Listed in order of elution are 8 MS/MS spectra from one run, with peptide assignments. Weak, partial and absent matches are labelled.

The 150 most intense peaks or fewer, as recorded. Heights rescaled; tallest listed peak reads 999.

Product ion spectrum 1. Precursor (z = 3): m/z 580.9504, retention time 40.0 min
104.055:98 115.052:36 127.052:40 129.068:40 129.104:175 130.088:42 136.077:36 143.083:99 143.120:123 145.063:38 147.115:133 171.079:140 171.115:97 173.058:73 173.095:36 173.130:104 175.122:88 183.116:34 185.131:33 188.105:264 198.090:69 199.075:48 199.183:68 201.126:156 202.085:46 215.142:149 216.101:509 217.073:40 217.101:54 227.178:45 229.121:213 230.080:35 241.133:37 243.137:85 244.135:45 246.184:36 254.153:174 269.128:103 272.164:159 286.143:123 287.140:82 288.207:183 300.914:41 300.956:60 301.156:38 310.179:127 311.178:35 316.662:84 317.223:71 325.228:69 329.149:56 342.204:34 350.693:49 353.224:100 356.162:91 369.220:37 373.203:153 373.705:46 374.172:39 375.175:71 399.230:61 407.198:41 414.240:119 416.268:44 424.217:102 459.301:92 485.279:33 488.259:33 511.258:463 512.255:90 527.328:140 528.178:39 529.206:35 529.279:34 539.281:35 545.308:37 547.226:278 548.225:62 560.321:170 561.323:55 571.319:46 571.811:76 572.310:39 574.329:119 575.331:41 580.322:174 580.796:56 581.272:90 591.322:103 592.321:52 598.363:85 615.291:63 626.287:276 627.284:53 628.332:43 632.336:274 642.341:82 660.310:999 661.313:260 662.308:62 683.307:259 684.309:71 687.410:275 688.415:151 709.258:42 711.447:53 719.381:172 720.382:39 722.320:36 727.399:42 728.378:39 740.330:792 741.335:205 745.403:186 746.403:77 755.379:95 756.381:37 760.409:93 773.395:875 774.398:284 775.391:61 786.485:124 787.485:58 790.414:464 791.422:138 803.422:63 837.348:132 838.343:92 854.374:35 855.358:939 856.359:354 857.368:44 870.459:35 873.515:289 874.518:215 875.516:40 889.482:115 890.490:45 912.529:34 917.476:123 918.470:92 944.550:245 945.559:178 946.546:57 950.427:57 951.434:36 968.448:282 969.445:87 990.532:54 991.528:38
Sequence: MDKGDIIIDGGN[Deamidated]SNYK
How sure: 98%
Neutral mass: 1739.829 Da
Residues the ladder does not order: M1-K3, G4-D5, S13-N14
Peak annotations:
- immonium M, 104.055
- internal-GG, 115.052
- y_1-H2O+, 129.104
- y_1-NH3+, 130.088
- immonium Y, 136.077
- internal-GD-CO, 145.063
- y_1+, 147.115
- internal-GD, 173.058
- internal-II-CO, 199.183
- internal-DI-CO, 201.126
- internal-SN, 202.085
- internal-II, 227.178
- internal-DI, 229.121
- internal-DGG, 230.080
- internal-GDI, 286.143
- internal-DKG, 301.156
- y_2+, 310.179
- internal-DII, 342.204
- b_3+, 375.175
- internal-GDII, 399.230
- y_3-NH3+, 407.198
- internal-KGDI, 414.240
- y_4+, 511.258
- b_5+, 547.226
- b_5+ isotope, 548.225
- y_5+, 626.287
- b_6+, 660.310
- b_6+ isotope, 661.313
- y_6+, 683.307
- y_6+ isotope, 684.309
- y_7-H2O+, 722.320
- y_7+, 740.330
- y_7+ isotope, 741.335
- a_7+, 745.403
- a_7+ isotope, 746.403
- b_7-H2O+, 755.379
- b_7-H2O+ isotope, 756.381
- b_7+, 773.395
- b_7+ isotope, 774.398
- y_8-H2O+, 837.348
- y_8+, 855.358
- y_8+ isotope, 856.359
- y_8+ 2nd isotope, 857.368
- y_9-H2O+, 950.427
- y_9-H2O+ isotope, 951.434
- y_9+, 968.448
- y_9+ isotope, 969.445

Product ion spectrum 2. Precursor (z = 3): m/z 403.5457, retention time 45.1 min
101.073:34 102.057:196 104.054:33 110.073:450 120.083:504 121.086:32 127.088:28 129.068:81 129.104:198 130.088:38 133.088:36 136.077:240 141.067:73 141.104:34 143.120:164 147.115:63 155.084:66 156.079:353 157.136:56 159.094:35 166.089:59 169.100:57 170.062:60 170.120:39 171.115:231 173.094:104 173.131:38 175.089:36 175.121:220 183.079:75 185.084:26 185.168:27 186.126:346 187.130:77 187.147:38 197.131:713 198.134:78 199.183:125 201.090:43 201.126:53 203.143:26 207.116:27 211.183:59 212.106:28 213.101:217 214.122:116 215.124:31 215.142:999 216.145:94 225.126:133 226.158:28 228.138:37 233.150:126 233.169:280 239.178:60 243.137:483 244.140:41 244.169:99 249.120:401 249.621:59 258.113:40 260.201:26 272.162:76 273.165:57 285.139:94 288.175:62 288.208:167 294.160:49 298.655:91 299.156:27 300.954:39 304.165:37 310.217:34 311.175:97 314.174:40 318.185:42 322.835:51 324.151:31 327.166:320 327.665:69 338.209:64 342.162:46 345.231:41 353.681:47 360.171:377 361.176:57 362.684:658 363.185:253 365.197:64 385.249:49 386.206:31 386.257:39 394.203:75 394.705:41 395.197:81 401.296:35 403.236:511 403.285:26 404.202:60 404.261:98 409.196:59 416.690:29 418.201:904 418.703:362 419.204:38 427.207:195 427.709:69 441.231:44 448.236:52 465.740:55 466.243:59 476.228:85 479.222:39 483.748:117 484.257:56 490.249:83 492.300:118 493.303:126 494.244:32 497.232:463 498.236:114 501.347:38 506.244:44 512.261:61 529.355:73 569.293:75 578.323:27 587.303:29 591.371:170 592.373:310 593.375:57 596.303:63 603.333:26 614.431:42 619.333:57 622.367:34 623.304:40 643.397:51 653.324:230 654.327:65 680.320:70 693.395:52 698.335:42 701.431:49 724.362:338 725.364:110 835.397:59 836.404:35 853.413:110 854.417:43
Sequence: ELLEAGVHFGH
How sure: 99%
Neutral mass: 1207.615 Da
Specificity: one end was not made by the enzyme
Residues the ladder does not order: E1-L2
Peak annotations:
- internal-AG-CO, 101.073
- a_1+, 102.057
- immonium H, 110.073
- immonium F, 120.083
- immonium F isotope, 121.086
- internal-AG, 129.068
- y_1+, 156.079
- internal-EA-CO, 173.094
- internal-EA-H2O, 183.079
- internal-EA, 201.090
- y_2+, 213.101
- a_2+, 215.142
- a_2+ isotope, 216.145
- b_2-H2O+, 225.126
- internal-AGV, 228.138
- b_2+, 243.137
- b_2+ isotope, 244.140
- y_4++, 249.120
- y_4++ isotope, 249.621
- internal-EAG, 258.113
- y_8+++, 285.139
- internal-GVH, 294.160
- y_5++, 298.655
- y_5++ isotope, 299.156
- internal-LEA, 314.174
- y_9+++, 322.835
- y_6++, 327.166
- y_6++ isotope, 327.665
- b_3-H2O+, 338.209
- y_3-H2O+, 342.162
- y_3+, 360.171
- y_3+ isotope, 361.176
- y_7++, 362.684
- y_7++ isotope, 363.185
- internal-AGVH, 365.197
- y_8-H2O++, 418.201
- y_8-H2O++ isotope, 418.703
- y_8-H2O++ 2nd isotope, 419.204
- y_8++, 427.207
- y_8++ isotope, 427.709
- internal-GVHF, 441.231
- y_4-H2O+, 479.222
- y_9++, 483.748
- y_4+, 497.232
- y_4+ isotope, 498.236
- y_5+, 596.303
- y_6+, 653.324
- y_6+ isotope, 654.327
- y_7+, 724.362
- y_7+ isotope, 725.364
- y_8-H2O+, 835.397
- y_8-H2O+ isotope, 836.404
- y_8+, 853.413
- y_8+ isotope, 854.417

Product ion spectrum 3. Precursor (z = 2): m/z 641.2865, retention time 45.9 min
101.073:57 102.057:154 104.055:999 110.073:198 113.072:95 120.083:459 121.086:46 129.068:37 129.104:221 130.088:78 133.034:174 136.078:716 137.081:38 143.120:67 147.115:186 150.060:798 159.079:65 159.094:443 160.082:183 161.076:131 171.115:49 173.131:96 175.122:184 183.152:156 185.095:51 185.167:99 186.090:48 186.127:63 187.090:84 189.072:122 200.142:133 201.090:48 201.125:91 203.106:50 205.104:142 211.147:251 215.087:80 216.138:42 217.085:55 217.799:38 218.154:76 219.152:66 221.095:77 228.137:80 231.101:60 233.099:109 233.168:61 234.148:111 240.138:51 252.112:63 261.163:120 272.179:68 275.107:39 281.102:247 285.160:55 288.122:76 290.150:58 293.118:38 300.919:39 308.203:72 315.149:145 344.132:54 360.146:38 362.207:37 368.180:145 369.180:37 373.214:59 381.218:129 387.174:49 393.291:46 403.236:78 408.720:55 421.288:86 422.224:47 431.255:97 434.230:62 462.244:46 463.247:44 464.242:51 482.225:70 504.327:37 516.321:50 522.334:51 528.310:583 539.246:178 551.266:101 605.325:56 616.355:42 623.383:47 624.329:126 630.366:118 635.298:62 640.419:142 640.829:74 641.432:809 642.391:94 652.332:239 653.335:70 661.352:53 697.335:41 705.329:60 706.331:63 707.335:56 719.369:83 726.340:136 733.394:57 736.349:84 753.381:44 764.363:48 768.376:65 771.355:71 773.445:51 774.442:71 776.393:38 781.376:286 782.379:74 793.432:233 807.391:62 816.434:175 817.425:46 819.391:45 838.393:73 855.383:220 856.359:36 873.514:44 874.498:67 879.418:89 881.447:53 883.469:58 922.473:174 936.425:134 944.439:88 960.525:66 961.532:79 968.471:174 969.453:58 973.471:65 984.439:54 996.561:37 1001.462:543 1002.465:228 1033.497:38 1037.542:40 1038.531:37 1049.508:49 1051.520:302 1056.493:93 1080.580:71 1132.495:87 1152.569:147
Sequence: MVHNGIEYGMM
How sure: 99%
Neutral mass: 1280.558 Da
Specificity: one end was not made by the enzyme
Residues the ladder does not order: M1-H3
Peak annotations:
- immonium E, 102.057
- immonium M, 104.055
- immonium H, 110.073
- immonium Y, 136.078
- immonium Y isotope, 137.081
- y_1+, 150.060
- y_2+, 281.102
- internal-NGI, 285.160
- b_3+, 368.180
- b_3+ isotope, 369.180
- b_4+, 482.225
- b_5+, 539.246
- b_6-NH3+, 635.298
- b_6+, 652.332
- b_6+ isotope, 653.335
- a_7+, 753.381
- b_7+, 781.376
- b_7+ isotope, 782.379
- b_8+, 944.439
- a_9+, 973.471
- b_9-NH3+, 984.439
- b_9+, 1001.462
- b_9+ isotope, 1002.465
- b_10+, 1132.495

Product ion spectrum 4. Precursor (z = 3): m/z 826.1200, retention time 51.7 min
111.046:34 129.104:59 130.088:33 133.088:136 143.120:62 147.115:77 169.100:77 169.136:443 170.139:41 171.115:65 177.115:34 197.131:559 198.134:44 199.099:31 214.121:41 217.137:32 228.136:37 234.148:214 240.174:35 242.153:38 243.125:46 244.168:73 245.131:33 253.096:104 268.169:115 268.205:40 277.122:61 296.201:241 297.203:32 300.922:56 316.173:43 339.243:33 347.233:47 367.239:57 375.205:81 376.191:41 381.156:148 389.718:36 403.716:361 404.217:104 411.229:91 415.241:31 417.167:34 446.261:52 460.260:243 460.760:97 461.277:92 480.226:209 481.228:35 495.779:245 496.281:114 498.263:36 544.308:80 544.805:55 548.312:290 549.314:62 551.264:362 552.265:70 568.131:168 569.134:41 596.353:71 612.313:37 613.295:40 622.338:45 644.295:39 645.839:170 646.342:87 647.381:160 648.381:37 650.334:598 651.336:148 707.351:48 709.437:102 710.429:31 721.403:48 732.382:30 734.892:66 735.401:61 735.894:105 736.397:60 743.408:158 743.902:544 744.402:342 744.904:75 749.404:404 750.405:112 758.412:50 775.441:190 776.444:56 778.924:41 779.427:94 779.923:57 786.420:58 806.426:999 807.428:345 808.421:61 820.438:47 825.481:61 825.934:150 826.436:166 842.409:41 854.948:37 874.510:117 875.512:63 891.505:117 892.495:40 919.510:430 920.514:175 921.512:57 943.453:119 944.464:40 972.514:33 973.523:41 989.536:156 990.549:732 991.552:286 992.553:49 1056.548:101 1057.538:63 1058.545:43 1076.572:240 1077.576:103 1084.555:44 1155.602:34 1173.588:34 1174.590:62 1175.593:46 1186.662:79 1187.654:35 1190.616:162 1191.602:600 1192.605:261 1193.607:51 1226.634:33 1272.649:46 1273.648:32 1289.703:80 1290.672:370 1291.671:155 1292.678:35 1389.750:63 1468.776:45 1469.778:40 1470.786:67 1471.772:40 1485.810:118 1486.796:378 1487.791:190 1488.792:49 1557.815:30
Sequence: DHQVAVVGIAPVVN[Deamidated]SDVQVSNISK
How sure: 98%
Neutral mass: 2475.338 Da
Residues the ladder does not order: D1-H2
Peak annotations:
- y_1-H2O+, 129.104
- y_1-NH3+, 130.088
- internal-VA-CO, 143.120
- y_1+, 147.115
- internal-AP, 169.100
- internal-PV-CO, 169.136
- internal-PV-CO isotope, 170.139
- internal-VA, 171.115
- internal-PV, 197.131
- internal-PV isotope, 198.134
- internal-QV, 228.136
- y_2+, 234.148
- internal-GIA, 242.153
- b_2+, 253.096
- internal-APV, 268.169
- internal-PVV, 296.201
- internal-PVV isotope, 297.203
- y_3+, 347.233
- internal-APVV, 367.239
- b_7++, 375.205
- b_3+, 381.156
- b_8++, 403.716
- b_8++ isotope, 404.217
- internal-PVVN[Deamidated], 411.229
- internal-VN[Deamidated]SD, 417.167
- b_9++, 460.260
- b_9++ isotope, 460.760
- y_4+, 461.277
- b_4+, 480.226
- b_4+ isotope, 481.228
- b_10++, 495.779
- b_10++ isotope, 496.281
- internal-PVVN[Deamidated]S, 498.263
- b_11++, 544.308
- b_11++ isotope, 544.805
- y_5+, 548.312
- y_5+ isotope, 549.314
- b_5+, 551.264
- b_5+ isotope, 552.265
- internal-PVVN[Deamidated]SD, 613.295
- a_6+, 622.338
- y_12++, 645.839
- y_12++ isotope, 646.342
- y_6+, 647.381
- y_6+ isotope, 648.381
- b_6+, 650.334
- b_6+ isotope, 651.336
- b_7-NH3+, 732.382
- y_14-H2O++, 734.892
- b_15-NH3++, 735.894
- b_15-NH3++ isotope, 736.397
- y_14++, 743.902
- y_14++ isotope, 744.402
- y_14++ 2nd isotope, 744.904
- b_7+, 749.404
- b_7+ isotope, 750.405
- y_7-NH3+, 758.412
- y_7+, 775.441
- y_7+ isotope, 776.444
- y_15++, 779.427
- y_15++ isotope, 779.923
- b_8+, 806.426
- b_8+ isotope, 807.428
- parent-NH3+++, 820.438
- y_8+, 874.510
- y_8+ isotope, 875.512
- b_9+, 919.510
- b_9+ isotope, 920.514
- b_9+ 2nd isotope, 921.512
- y_9-NH3+, 972.514
- b_10-NH3+, 973.523
- y_9+, 989.536
- b_10+, 990.549
- b_10+ isotope, 991.552
- b_10+ 2nd isotope, 992.553
- b_21-H2O++, 1056.548
- y_10+, 1076.572
- y_10+ isotope, 1077.576
- y_11-H2O+, 1173.588
- b_12+, 1186.662
- y_11+, 1191.602
- y_11+ isotope, 1192.605
- y_11+ 2nd isotope, 1193.607
- y_12-H2O+, 1272.649
- y_12-H2O+ isotope, 1273.648
- y_12+, 1290.672
- y_12+ isotope, 1291.671
- y_12+ 2nd isotope, 1292.678
- y_13+, 1389.750
- y_14-H2O+, 1468.776
- y_14-H2O+ isotope, 1469.778
- b_15-NH3+, 1470.786
- y_14+, 1486.796
- y_14+ isotope, 1487.791
- y_14+ 2nd isotope, 1488.792

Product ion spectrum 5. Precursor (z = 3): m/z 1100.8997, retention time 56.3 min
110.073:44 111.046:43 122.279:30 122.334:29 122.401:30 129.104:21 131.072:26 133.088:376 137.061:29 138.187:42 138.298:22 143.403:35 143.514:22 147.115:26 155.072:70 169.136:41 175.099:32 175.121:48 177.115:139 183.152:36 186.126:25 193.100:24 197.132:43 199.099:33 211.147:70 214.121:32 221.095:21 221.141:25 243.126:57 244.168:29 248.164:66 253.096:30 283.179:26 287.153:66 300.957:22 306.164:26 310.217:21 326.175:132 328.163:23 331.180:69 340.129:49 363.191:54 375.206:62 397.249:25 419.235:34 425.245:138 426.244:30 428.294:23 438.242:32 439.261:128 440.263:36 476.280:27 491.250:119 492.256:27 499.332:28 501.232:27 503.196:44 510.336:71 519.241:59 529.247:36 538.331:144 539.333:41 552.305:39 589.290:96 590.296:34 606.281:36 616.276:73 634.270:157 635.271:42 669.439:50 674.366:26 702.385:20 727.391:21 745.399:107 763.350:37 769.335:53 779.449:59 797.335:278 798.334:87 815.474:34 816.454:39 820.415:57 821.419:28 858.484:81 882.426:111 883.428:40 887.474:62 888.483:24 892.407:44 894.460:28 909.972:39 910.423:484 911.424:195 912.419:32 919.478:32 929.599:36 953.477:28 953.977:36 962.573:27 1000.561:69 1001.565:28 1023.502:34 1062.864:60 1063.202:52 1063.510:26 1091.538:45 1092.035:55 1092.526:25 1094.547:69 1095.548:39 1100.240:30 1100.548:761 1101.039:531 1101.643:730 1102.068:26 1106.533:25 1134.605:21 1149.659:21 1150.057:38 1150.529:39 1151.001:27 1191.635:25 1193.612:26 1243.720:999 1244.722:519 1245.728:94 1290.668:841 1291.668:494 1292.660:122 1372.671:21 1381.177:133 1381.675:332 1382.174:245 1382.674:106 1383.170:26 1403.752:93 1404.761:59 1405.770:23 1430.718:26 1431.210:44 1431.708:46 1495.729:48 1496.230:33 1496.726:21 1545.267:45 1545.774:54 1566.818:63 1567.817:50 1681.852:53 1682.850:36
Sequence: IPVEVPESEWAGREDITEQTLVTIDGADTK picked at isotope +2
How sure: 85%
Other contenders: IPVEVPESEWAGREDITEQ[Deamidated]TLVTIDGADTK picked at isotope +1 (confidence 5%)
Deamidation and a 13C precursor both add about 1 Da.
Neutral mass: 3299.677 Da (M+2 peak)
Residues the ladder does not order: I1-P2, P6-L21, G26-A27
Peak annotations under the best match:
- y_1-H2O+, 129.104
- y_1+, 147.115
- a_2+, 183.152
- b_2+, 211.147
- y_2+, 248.164
- b_3+, 310.217
- internal-PVE, 326.175
- y_3+, 363.191
- internal-PVEV, 425.245
- b_4+, 439.261
- b_4+ isotope, 440.263
- y_5+, 491.250
- y_5+ isotope, 492.256
- a_5+, 510.336
- b_5+, 538.331
- b_5+ isotope, 539.333
- y_6+, 606.281
- y_8+, 820.415
- y_8+ isotope, 821.419
- y_9+, 919.478
- parent-NH3+++, 1094.547
- b_23++, 1290.668
- y_25-NH3++, 1372.671
- y_25++, 1381.177
- y_25++ isotope, 1381.675
- y_25++ 2nd isotope, 1382.174
- y_25++ 3rd isotope, 1382.674
- y_26++, 1430.718
- y_26++ isotope, 1431.210
- y_26++ 2nd isotope, 1431.708

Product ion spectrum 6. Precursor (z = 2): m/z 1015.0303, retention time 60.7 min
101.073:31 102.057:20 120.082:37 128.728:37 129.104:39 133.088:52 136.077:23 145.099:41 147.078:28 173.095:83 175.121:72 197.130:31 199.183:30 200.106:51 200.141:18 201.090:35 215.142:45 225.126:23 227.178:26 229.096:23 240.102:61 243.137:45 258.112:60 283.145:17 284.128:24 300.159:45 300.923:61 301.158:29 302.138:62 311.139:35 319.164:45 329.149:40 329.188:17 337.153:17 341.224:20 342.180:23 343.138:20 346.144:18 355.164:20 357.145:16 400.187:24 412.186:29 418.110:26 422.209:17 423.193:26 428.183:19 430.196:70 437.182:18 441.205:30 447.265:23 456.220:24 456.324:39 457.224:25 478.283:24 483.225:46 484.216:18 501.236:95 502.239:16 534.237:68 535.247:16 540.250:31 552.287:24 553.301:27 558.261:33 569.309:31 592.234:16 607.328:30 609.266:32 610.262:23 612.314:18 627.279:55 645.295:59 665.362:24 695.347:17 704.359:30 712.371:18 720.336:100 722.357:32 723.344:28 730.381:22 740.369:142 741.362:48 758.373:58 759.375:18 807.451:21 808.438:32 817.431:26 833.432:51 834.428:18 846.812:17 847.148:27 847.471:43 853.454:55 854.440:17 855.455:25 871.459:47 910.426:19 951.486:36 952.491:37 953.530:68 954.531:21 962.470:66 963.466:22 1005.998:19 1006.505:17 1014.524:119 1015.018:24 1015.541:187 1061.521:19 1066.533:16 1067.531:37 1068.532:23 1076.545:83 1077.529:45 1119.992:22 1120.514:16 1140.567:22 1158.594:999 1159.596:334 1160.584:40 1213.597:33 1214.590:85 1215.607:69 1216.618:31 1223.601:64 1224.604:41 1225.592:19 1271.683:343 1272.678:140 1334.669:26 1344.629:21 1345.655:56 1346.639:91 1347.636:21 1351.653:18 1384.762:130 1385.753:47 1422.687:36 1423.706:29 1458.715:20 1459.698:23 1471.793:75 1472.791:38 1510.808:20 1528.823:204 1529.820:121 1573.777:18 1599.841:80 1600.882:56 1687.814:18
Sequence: TAEQAGSIIPVEISVFD[Dehydrated]DR
How sure: 45%
Other contenders: TAEQAGSIIPVEISVFDD[Dehydrated]R (confidence 45%)
Localization is not certain.
Neutral mass: 2028.046 Da
Peak annotations under the best match:
- immonium Q, 101.073
- immonium E, 102.057
- immonium F, 120.082
- a_2+, 145.099
- b_2+, 173.095
- y_1+, 175.121
- internal-PV, 197.130
- internal-II-CO, 199.183
- internal-QA, 200.106
- internal-AE, 201.090
- internal-EI-CO, 215.142
- internal-EI-H2O, 225.126
- internal-II, 227.178
- internal-EQ-H2O, 240.102
- internal-EI, 243.137
- internal-EQ, 258.112
- b_3-H2O+, 284.128
- b_3+, 302.138
- internal-AEQ-H2O, 311.139
- internal-AEQ, 329.149
- internal-AGSI, 329.188
- internal-AEQA, 400.187
- b_4-H2O+, 412.186
- b_4+, 430.196
- internal-ISVF, 447.265
- b_5-H2O+, 483.225
- b_5-NH3+, 484.216
- b_5+, 501.236
- b_5+ isotope, 502.239
- y_4+, 534.237
- b_6-H2O+, 540.250
- b_6+, 558.261
- b_7-H2O+, 627.279
- b_7+, 645.295
- y_6+, 720.336
- a_8+, 730.381
- b_8-H2O+, 740.369
- b_8-NH3+, 741.362
- b_8+, 758.373
- b_8+ isotope, 759.375
- y_7+, 833.432
- b_9-H2O+, 853.454
- b_9-NH3+, 854.440
- y_16-H2O++, 855.455
- b_9+, 871.459
- b_10-NH3+, 951.486
- b_10-NH3+ isotope, 952.491
- y_8+, 962.470
- y_8+ isotope, 963.466
- y_9+, 1061.521
- y_10-H2O+, 1140.567
- y_10+, 1158.594
- y_10+ isotope, 1159.596
- y_11+, 1271.683
- y_11+ isotope, 1272.678
- y_12+, 1384.762
- y_13+, 1471.793
- y_13+ isotope, 1472.791
- y_14-H2O+, 1510.808
- y_14+, 1528.823
- y_14+ isotope, 1529.820
- y_15+, 1599.841

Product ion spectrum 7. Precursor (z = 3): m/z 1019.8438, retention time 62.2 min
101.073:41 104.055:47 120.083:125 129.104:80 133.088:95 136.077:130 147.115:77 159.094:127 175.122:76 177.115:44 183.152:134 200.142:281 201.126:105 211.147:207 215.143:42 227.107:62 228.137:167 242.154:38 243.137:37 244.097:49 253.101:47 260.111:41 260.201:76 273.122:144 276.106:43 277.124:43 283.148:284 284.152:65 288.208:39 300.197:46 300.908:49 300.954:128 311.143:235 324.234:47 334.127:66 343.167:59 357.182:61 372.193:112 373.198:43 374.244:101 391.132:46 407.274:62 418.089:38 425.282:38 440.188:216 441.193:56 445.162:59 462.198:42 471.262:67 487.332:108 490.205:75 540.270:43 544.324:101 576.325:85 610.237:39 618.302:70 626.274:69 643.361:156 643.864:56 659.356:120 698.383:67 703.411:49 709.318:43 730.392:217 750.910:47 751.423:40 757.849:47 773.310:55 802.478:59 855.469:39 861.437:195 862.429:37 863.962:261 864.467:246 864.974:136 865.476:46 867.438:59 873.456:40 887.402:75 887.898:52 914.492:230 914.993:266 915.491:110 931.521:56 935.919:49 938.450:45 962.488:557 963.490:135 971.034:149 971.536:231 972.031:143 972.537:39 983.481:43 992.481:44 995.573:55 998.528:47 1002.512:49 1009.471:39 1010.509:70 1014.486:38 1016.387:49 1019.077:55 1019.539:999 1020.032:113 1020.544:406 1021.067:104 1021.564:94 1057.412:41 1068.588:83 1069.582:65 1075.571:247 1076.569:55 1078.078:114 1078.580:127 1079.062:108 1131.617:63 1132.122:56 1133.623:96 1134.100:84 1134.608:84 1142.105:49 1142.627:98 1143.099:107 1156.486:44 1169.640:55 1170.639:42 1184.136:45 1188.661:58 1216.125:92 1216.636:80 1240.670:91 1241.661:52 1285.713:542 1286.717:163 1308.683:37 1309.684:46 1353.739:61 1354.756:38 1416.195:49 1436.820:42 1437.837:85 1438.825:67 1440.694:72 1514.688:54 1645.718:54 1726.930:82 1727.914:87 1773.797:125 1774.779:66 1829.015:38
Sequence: YFEWM[Oxidation]QDVITPEFLATHEVTDINLK picked at isotope +2
How sure: 95%
Neutral mass: 3056.510 Da (M+2 peak)
Residues the ladder does not order: Y1-F2, P11-E12, T20-D21
Peak annotations:
- immonium Q, 101.073
- immonium M, 104.055
- immonium F, 120.083
- y_1-H2O+, 129.104
- immonium Y, 136.077
- y_1+, 147.115
- immonium W, 159.094
- y_2+, 260.201
- a_2+, 283.148
- a_2+ isotope, 284.152
- b_2+, 311.143
- internal-QDV, 343.167
- y_3+, 374.244
- internal-M[Oxidation]QD, 391.132
- b_3+, 440.188
- b_3+ isotope, 441.193
- y_4+, 487.332
- internal-M[Oxidation]QDV, 490.205
- y_10-H2O++, 576.325
- b_4+, 626.274
- y_6+, 703.411
- y_13++, 750.910
- b_5+, 773.310
- y_7+, 802.478
- y_15-NH3++, 855.469
- y_15++, 863.962
- y_15++ isotope, 864.467
- y_15++ 2nd isotope, 864.974
- y_15++ 3rd isotope, 865.476
- y_16++, 914.492
- y_16++ isotope, 914.993
- y_16++ 2nd isotope, 915.491
- y_8+, 931.521
- y_17++, 971.034
- y_17++ isotope, 971.536
- y_17++ 2nd isotope, 972.031
- y_17++ 3rd isotope, 972.537
- b_7+, 1016.387
- y_9+, 1068.588
- y_9+ isotope, 1069.582
- y_19++, 1078.078
- y_19++ isotope, 1078.580
- y_20++, 1142.105
- y_10+, 1169.640
- y_10+ isotope, 1170.639
- y_11+, 1240.670
- y_22++, 1308.683
- y_12+, 1353.739
- y_15+, 1726.930

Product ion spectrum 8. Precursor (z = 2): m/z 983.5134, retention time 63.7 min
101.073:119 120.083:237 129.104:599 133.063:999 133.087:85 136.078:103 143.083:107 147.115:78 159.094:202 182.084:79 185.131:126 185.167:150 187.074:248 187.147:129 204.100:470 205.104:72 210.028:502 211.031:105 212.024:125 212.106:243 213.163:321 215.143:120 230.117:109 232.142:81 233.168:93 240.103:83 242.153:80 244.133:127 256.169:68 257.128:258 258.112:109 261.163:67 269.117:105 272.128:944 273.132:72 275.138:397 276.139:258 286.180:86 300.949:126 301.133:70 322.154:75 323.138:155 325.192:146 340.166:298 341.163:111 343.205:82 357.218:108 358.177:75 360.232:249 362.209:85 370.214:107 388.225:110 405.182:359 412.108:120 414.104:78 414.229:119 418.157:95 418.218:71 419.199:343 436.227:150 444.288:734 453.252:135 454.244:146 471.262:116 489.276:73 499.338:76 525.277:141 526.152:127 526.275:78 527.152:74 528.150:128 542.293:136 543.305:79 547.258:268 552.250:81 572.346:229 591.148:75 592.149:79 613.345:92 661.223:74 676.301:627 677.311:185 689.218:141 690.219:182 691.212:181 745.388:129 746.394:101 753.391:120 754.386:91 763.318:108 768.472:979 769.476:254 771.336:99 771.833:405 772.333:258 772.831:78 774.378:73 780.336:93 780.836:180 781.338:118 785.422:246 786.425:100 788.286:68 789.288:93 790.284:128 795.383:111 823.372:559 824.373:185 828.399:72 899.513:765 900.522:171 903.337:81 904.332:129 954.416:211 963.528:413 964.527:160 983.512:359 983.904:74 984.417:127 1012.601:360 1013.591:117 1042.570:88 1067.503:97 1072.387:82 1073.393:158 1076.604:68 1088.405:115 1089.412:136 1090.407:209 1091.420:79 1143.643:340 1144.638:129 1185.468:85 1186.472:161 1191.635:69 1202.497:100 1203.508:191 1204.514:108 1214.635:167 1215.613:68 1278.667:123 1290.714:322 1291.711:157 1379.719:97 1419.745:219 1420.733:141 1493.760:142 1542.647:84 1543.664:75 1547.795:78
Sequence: [Carbamidomethyl]-VDFQEFMIMPVGAPTVK
How sure: 70%
Neutral mass: 1965.012 Da
Peak annotations:
- immonium Q, 101.073
- immonium F, 120.083
- a_1+, 129.104
- y_1+, 147.115
- a_2+, 244.133
- b_2+, 272.128
- b_2+ isotope, 273.132
- internal-PVGA, 325.192
- internal-FQE, 405.182
- b_3+, 419.199
- y_4+, 444.288
- b_4+, 547.258
- internal-FQEF, 552.250
- y_6+, 572.346
- b_5+, 676.301
- y_8+, 768.472
- y_8+ isotope, 769.476
- a_6+, 795.383
- b_6+, 823.372
- b_6+ isotope, 824.373
- y_9+, 899.513
- y_9+ isotope, 900.522
- b_7+, 954.416
- parent++, 983.512
- y_10+, 1012.601
- b_8+, 1067.503
- y_11+, 1143.643
- y_11+ isotope, 1144.638
- y_12+, 1290.714
- y_12+ isotope, 1291.711
- y_13+, 1419.745

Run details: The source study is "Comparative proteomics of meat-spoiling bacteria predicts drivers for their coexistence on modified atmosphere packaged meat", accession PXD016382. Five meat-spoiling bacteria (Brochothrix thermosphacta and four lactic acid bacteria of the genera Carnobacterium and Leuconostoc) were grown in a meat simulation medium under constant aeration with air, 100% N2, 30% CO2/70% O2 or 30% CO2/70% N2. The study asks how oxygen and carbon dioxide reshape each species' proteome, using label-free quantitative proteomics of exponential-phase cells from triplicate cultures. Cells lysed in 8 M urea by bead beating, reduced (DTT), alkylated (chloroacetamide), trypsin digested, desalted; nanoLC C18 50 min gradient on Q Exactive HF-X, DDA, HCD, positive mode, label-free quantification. Recorded for this sample: material: bacterial cells; medium: meat simulation medium; time: exponential growth phase. Digest: trypsin. The measurements used Q Exactive HF-X as the mass spectrometer and HCD for fragmentation.